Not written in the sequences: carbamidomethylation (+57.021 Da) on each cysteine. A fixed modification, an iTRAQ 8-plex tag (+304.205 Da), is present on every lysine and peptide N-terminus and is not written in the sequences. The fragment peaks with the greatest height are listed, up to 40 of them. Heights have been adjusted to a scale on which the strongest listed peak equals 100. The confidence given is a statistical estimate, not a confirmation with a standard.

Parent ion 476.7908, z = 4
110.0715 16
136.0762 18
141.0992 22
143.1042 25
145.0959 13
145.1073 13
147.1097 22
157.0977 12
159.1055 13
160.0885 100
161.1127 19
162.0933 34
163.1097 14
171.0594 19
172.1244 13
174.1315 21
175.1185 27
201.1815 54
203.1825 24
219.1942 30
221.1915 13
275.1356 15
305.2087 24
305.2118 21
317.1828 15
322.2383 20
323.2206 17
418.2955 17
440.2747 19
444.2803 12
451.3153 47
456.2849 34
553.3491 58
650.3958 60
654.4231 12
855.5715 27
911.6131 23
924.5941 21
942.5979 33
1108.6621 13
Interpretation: RPLIASPSQPPPALR (highly likely)
Theoretical neutral mass: 1903.1310 Da
Share of listed intensity explained: 30%
Backbone bonds with an ion: 6 of 14
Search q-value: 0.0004
Protein's organism: Mus musculus
Identified fragments: {"175.1185": "y1", "456.2849": "y4", "553.3491": "y5", "650.3958": "y6", "855.5715": "b5", "942.5979": "b6", "654.4231": "b3-17", "924.5941": "b6-18", "1108.6621": "b8-18", "305.2118": "whole tag"}

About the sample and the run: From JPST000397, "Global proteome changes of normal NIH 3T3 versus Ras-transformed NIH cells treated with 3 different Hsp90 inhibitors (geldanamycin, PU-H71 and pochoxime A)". Derived from Mus musculus. Proteolysis: trypsin. Measured on TripleTOF 5600.